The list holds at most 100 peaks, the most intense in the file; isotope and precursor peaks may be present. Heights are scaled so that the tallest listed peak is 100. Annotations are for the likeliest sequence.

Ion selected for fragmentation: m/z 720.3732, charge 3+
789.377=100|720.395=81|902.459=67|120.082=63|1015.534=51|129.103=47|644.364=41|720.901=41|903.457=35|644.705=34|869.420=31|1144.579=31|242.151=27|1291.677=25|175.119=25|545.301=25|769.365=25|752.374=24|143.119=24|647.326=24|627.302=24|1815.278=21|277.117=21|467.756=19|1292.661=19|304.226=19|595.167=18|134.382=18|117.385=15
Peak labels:
mz,ion
175.12,y1
545.30,y5
789.38,y7
902.46,y8
1015.53,y9
1144.58,y10
1291.68,y11
242.15,b2
769.37,b7
277.12,internal FE
627.30,internal PEETAV
120.08,F immonium
903.46,y8 isotope
Shortlist:
#1 IQPEETAVFEILDEDGVVR (0.99)
Modified residues: none; Precursor mass error: +8.5 ppm; Intensity explained: 52%; Backbone bonds with an ion: 9 of 18; Order not shown by the fragments: I1-Q2, P3-A7, D13-E14, D15-V18

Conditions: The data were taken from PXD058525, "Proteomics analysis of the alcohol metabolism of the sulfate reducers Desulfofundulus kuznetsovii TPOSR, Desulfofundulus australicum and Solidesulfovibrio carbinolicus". Experimental condition: material: cells; genotype: wild type; treatment: electron donor: methanol; dose: 20 mM; medium: sulfate basal medium with cobalt and vitamin B12; time: mid-exponential phase. Peptides were generated by digestion with trypsin. Spectra were acquired by HCD fragmentation; the instrument was Orbitrap Exploris 480.